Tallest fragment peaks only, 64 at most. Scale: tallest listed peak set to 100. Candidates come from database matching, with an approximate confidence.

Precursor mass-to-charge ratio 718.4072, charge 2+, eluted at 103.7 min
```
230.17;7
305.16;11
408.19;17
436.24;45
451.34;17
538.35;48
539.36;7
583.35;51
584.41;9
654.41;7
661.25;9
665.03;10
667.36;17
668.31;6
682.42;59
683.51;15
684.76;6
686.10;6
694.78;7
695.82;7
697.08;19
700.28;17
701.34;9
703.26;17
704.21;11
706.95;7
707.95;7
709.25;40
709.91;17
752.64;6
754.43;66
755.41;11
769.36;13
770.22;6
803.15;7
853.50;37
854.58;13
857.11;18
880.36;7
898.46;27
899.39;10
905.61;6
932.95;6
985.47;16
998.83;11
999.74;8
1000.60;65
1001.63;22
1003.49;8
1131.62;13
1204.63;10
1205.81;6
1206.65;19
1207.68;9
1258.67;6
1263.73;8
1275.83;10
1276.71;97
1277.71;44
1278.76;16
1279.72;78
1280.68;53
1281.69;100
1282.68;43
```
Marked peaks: {"y1": 451.34, "y2": 538.35, "y3": 667.36, "y4": 754.43, "y5": 853.50, "y6": 1000.60, "b1": 436.24, "b2": 583.35, "b3": 682.42, "b4": 769.36, "b5": 898.46, "b6": 985.47, "b5-H2O": 880.36, "a1": 408.19, "a3": 654.41, "parent-H2O^2": 709.25, "y2 iso1": 539.36, "b2 iso1": 584.41, "y3 iso1": 668.31, "b3 iso1": 683.51, "y4 iso1": 755.41, "b4 iso1": 770.22, "y5 iso1": 854.58, "b5 iso1": 899.39, "y6 iso1": 1001.63}
Top hit: (+304.21)-MFVSESK(+304.21)
Estimated probability: 0.99
Chemical formula: C52[13C]14H108N10[15N]4O18S
Matched intensity: 46%
Source protein: Protein XRP2 (RP2, O75695)
Position in protein: 324-330
Species: Homo sapiens
Neutral mass: 1434.800 Da

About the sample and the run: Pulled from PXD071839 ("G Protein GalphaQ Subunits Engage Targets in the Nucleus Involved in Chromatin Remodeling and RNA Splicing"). Derived from Homo sapiens. The digestion used trypsin. Data were collected with CID fragmentation on Orbitrap Fusion. The fragment scans are low resolution (about ±0.5 m/z).